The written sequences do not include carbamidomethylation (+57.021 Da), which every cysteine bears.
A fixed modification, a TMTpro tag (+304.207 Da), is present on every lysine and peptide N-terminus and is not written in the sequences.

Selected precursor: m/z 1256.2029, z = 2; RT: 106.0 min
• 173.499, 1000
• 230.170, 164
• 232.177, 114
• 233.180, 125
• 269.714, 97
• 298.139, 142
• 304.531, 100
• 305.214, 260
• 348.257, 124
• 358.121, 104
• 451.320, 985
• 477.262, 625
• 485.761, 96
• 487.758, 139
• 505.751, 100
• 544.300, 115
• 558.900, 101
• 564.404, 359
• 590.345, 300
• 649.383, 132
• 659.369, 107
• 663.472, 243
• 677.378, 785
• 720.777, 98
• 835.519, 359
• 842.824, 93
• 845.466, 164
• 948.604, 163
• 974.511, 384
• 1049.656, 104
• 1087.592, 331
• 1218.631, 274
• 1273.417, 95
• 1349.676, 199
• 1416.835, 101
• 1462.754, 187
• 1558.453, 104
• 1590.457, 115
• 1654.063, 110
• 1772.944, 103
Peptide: GDLSPAELMMLTIGDVIK, 99%
Mods: only the fixed ones
Molecular formula: C99[13C]14H193N21[15N]4O33S2
Calculated mass: 2510.3985 Da
Precursor error: -2.9 ppm
Bond coverage: 14 of 17
Measured neutral mass: 2510.391 Da
Order not shown by the fragments: G1-D2, P5-A6, G14-D15
Identified fragments:
• 173.499, 1000 = unassigned
• 230.170, 164 = unassigned
• 232.177, 114 = unassigned
• 233.180, 125 = unassigned
• 269.714, 97 = unassigned
• 298.139, 142 = int. PAE
• 304.531, 100 = unassigned
• 305.214, 260 = whole tag
• 348.257, 124 = unassigned
• 358.121, 104 = unassigned
• 451.320, 985 = y1
• 477.262, 625 = b2
• 485.761, 96 = unassigned
• 487.758, 139 = unassigned
• 505.751, 100 = unassigned
• 544.300, 115 = unassigned
• 558.900, 101 = unassigned
• 564.404, 359 = y2
• 590.345, 300 = b3
• 649.383, 132 = a4
• 659.369, 107 = b4-H2O
• 663.472, 243 = y3
• 677.378, 785 = b4
• 720.777, 98 = unassigned
• 835.519, 359 = y5
• 842.824, 93 = unassigned
• 845.466, 164 = b6
• 948.604, 163 = y6
• 974.511, 384 = b7
• 1049.656, 104 = y7
• 1087.592, 331 = b8
• 1218.631, 274 = b9
• 1273.417, 95 = unassigned
• 1349.676, 199 = b10
• 1416.835, 101 = unassigned
• 1462.754, 187 = b11
• 1558.453, 104 = unassigned
• 1590.457, 115 = unassigned
• 1654.063, 110 = unassigned
• 1772.944, 103 = unassigned

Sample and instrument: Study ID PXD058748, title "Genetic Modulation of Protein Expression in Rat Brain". Source organism: Rattus norvegicus. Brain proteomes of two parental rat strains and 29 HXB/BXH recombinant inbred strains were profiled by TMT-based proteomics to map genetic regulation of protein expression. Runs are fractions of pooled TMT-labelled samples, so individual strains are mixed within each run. Enzymatic digestion was performed using trypsin. MS instrument: Orbitrap Fusion | fragmentation: HCD.